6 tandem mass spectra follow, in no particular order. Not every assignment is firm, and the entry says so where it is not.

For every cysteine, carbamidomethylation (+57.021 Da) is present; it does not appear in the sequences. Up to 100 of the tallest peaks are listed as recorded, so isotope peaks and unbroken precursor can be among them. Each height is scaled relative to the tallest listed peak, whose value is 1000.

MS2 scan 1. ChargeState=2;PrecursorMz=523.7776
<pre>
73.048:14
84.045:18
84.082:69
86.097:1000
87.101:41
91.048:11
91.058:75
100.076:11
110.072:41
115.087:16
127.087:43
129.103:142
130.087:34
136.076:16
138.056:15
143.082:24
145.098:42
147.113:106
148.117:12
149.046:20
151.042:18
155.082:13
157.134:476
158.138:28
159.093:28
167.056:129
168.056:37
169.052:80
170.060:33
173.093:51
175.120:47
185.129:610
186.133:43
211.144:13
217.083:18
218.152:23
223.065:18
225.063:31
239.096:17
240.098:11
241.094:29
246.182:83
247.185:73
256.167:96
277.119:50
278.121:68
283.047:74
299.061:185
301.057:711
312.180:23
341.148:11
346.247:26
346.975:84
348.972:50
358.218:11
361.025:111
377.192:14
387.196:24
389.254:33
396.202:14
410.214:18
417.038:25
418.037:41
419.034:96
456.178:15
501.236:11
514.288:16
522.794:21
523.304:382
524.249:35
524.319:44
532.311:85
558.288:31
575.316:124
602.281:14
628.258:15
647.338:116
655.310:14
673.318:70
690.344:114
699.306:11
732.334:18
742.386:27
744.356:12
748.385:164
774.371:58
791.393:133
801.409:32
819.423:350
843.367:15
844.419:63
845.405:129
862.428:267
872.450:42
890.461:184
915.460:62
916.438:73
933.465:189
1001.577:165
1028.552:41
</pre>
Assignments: E-H2O immonium = 84.045; K-NH3 immonium = 84.082; L/I immonium = 86.097; L/I immonium iso1 = 87.101; internal AA-CO = 115.087; y1-H2O = 129.103; y1-NH3 = 130.087; internal AA = 143.082; internal AT-CO = 145.098; y1 = 147.113; y1 iso1 = 148.117; internal AT-H2O = 155.082; a2 = 157.134; a2 iso1 = 158.138; internal AT = 173.093; b2 = 185.129; b2 iso1 = 186.133; internal TD = 217.083; y2 = 218.152; b3 = 256.167; y7-H2O^2+ = 387.196; y3 = 389.254; y7^2+ = 396.202; y5-NH3 = 558.288; y5 = 575.316; y6-NH3 = 673.318; y6 = 690.344; y7-NH3 = 774.371; y7 = 791.393; y8-H2O = 844.419; y8-NH3 = 845.405; y8 = 862.428; y9-H2O = 915.460; y9-NH3 = 916.438; y9 = 933.465
Candidate: IAATDGEK(carb)AK - good, 85%; else none of these - speculative, 15%

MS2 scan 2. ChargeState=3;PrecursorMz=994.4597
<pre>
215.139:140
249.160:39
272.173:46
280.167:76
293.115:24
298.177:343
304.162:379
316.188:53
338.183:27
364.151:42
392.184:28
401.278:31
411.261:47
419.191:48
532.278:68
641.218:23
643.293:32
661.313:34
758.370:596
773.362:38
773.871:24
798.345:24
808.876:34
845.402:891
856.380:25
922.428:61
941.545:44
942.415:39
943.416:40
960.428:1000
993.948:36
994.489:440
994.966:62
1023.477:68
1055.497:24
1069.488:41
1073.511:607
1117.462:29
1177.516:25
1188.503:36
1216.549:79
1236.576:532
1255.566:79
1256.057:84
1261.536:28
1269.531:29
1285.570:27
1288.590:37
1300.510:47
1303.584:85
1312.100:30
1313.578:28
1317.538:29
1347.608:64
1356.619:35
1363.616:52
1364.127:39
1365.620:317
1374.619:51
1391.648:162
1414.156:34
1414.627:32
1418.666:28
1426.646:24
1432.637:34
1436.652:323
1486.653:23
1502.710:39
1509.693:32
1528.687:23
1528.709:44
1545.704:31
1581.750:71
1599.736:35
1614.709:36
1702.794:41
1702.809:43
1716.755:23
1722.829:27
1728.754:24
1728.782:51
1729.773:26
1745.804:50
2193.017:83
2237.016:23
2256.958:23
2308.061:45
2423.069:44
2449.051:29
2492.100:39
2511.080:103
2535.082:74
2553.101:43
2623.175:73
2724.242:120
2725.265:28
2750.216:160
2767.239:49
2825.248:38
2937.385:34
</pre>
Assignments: b2 = 215.139; internal EY = 293.115; b3-H2O = 298.177; y2 = 304.162; b3 = 316.188; internal AEY = 364.151; internal YLD = 392.184; b4-H2O = 411.261; y3 = 419.191; y4 = 532.278; b12-H2O^2+ = 643.293; y5 = 661.313; y6 = 758.370; b14^2+ = 773.362; b15^2+ = 808.876; y7 = 845.402; y8-H2O = 942.415; y8-H2O iso1 = 943.416; y8 = 960.428; y9-H2O = 1055.497; b10 = 1069.488; y9 = 1073.511; b11 = 1216.549; y10 = 1236.576; b12-H2O = 1285.570; b12 = 1303.584; y11-H2O = 1347.608; b13-H2O = 1356.619; y11 = 1365.620; b13 = 1374.619; y12 = 1436.652; b14-NH3 = 1528.687; b15-NH3 = 1599.736; b16-NH3 = 1728.782; b16-NH3 iso1 = 1729.773; b16 = 1745.804; y21-NH3 = 2449.051; y22-H2O = 2535.082; y22 = 2553.101; y24-NH3 = 2750.216; y24 = 2767.239
Candidate: ITTLSDDGEHFSAK(carb)AEYLDSPELDER - good, 90%

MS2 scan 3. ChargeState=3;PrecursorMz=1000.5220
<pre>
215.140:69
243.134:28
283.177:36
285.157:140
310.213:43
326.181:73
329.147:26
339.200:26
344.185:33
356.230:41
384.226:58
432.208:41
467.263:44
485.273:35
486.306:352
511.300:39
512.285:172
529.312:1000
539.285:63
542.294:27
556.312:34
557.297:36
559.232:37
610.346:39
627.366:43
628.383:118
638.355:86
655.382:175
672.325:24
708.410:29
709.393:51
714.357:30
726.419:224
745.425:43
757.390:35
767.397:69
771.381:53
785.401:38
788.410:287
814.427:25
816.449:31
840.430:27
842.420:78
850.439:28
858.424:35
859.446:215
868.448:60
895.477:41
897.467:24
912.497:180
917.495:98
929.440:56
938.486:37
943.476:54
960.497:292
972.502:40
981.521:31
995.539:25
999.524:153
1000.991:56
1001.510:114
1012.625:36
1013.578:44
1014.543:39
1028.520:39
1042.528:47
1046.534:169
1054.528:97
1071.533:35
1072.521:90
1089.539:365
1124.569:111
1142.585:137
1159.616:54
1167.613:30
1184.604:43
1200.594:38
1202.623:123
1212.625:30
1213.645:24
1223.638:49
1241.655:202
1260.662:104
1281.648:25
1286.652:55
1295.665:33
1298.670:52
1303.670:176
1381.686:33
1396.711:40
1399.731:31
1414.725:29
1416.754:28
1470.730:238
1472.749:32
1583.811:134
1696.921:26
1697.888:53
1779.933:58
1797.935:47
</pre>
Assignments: internal LT = 215.140; internal IE = 243.134; b3 = 285.157; internal PGK(carb) = 326.181; internal VGGD = 329.147; internal TIE = 344.185; a4 = 356.230; b4 = 384.226; b5-H2O = 467.263; b5 = 485.273; y5-NH3 = 512.285; y5 = 529.312; b6 = 542.294; y6 = 628.383; b7-NH3 = 638.355; b7 = 655.382; b8-H2O = 708.410; b8-NH3 = 709.393; b8 = 726.419; y7-NH3 = 771.381; y7 = 788.410; y15-NH3^2+ = 814.427; y8-NH3 = 842.420; y8 = 859.446; b9-NH3 = 895.477; b9 = 912.497; y9-NH3 = 943.476; y9 = 960.497; b10-H2O = 995.539; y10-H2O = 1071.533; y10-NH3 = 1072.521; y10 = 1089.539; b11-H2O = 1124.569; b11 = 1142.585; y11-H2O = 1184.604; y11 = 1202.623; b12-H2O = 1223.638; b12 = 1241.655; b13-NH3 = 1281.648; y12-NH3 = 1286.652; b13 = 1298.670; y12 = 1303.670; y13-NH3 = 1399.731; y13 = 1416.754; b15 = 1470.730; b16 = 1583.811; b18-H2O = 1779.933; b18 = 1797.935
Candidate: VGQVTGLAWTEVGGDLLTIETACVPGK(carb)GK - good, 90%

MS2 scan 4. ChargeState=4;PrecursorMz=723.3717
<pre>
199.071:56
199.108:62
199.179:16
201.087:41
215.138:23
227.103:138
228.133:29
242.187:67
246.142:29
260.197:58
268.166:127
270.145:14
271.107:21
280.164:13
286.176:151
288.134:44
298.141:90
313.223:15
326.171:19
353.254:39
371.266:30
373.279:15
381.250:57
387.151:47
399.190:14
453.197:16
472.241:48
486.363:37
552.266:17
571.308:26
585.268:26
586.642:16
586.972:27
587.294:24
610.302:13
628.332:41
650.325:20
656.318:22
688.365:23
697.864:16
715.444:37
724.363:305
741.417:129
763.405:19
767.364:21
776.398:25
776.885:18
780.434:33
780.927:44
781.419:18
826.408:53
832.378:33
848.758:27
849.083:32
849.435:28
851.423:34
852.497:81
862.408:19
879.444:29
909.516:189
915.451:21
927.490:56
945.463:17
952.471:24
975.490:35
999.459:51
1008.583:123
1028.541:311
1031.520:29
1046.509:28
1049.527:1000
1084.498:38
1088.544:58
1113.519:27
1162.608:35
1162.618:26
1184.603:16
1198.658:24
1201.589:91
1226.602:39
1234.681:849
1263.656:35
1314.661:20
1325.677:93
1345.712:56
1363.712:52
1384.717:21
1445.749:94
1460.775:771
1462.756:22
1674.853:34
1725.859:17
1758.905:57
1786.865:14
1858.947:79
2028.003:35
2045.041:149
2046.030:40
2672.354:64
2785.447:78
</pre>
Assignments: nothing assigned
Candidate: no confident match

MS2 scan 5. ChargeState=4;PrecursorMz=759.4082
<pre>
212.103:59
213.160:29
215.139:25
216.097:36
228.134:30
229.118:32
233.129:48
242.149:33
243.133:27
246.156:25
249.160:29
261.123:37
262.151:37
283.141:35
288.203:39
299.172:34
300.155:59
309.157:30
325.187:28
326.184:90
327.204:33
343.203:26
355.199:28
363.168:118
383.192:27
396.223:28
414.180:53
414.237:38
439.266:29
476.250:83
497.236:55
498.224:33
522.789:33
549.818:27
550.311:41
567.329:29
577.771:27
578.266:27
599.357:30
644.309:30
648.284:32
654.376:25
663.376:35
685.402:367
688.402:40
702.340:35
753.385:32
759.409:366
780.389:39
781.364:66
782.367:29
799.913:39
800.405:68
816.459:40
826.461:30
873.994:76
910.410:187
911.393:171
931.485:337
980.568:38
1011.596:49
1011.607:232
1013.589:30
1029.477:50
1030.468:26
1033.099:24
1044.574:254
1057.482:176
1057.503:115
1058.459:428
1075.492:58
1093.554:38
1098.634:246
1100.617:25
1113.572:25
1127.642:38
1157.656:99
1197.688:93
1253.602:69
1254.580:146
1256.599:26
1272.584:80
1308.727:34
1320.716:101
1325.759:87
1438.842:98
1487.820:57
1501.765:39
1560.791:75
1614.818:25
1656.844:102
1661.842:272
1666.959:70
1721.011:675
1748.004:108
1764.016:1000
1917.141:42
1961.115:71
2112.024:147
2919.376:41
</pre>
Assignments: b2 = 216.097; internal QV = 228.134; internal LD = 229.118; internal IQ = 242.149; internal ALD = 300.155; internal PGK(carb) = 326.184; internal PTK = 327.204; y6^2+ = 343.203; b4-NH3 = 383.192; internal FHE = 414.180; internal SPTK = 414.237; internal PGK(carb)I = 439.266; b5-H2O = 497.236; b5-NH3 = 498.224; y10^2+ = 549.818; internal PGK(carb)IQ = 567.329; b10-H2O^2+ = 577.771; b10-NH3^2+ = 578.266; y11^2+ = 599.357; b6-H2O = 644.309; y12-H2O^2+ = 654.376; y12^2+ = 663.376; y6 = 685.402; p^4+ = 759.409; b7-H2O = 781.364; b7-H2O iso1 = 782.367; y16-NH3^2+ = 873.994; b8-H2O = 910.410; b8-NH3 = 911.393; y18^2+ = 980.568; y9 = 1011.596; b9-H2O = 1057.482; b9-NH3 = 1058.459; b9 = 1075.492; y10 = 1098.634; y11 = 1197.688; b11-H2O = 1253.602; b11-NH3 = 1254.580; y12-NH3 = 1308.727; y12 = 1325.759; y13 = 1438.842; y15 = 1666.959; y16 = 1764.016
Candidate: QSALDFHEFPVPGK(carb)IQVSPTKPLATQR - tentative, 40%; else none of these - tentative, 60%

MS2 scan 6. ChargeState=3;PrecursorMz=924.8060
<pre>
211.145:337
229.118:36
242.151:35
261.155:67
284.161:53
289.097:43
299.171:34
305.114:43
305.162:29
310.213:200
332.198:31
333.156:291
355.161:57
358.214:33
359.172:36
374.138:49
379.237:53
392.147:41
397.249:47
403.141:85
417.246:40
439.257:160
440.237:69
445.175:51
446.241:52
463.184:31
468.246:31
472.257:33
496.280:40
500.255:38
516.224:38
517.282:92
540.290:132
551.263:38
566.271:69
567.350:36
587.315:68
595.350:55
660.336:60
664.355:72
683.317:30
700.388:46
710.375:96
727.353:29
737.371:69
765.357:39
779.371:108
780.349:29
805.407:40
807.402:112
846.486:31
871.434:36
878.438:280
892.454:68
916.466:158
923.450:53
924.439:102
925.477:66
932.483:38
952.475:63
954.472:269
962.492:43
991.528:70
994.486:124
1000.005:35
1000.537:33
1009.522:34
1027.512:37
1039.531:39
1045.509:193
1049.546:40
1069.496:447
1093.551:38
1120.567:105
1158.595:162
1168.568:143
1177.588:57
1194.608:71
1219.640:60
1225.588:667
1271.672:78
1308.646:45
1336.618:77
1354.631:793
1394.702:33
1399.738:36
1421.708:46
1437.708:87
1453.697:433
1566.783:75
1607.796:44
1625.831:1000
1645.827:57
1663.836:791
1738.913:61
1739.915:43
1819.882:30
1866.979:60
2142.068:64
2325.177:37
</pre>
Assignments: internal GAL = 242.151; internal CGA = 289.097; internal AIN = 299.171; a3 = 305.162; internal AFI = 332.198; b3 = 333.156; internal PEQ = 355.161; internal NCGA = 403.141; y4 = 440.237; b4 = 446.241; internal LPEQ = 468.246; b5-NH3 = 500.255; b5 = 517.282; y6 = 700.388; internal PEQLLE = 710.375; y8 = 916.466; y9 = 1045.509; y10 = 1158.595; y22^2+ = 1219.640; y11 = 1271.672; y12 = 1399.738; y14 = 1625.831; y15 = 1738.913; y15 iso1 = 1739.915; y17 = 1866.979; y21 = 2325.177
Candidate: NAFIAINCGALPEQLLESELFGHAR as its M+2 isotope - firm, 99%

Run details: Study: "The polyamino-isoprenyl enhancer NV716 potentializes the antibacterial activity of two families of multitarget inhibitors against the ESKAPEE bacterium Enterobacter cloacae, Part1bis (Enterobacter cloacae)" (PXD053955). The sample was sourced from Enterobacter cloacae. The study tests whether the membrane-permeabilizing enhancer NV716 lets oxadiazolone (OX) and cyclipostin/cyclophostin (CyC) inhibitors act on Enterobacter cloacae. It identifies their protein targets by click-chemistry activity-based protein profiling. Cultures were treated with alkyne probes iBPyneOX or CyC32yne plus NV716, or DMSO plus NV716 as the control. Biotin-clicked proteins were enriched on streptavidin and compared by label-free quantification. The proteins had been digested by trypsin. Mass spectrometer: Q Exactive Plus. Processing: isotope clusters collapsed and converted to charge 1; other peaks left as measured.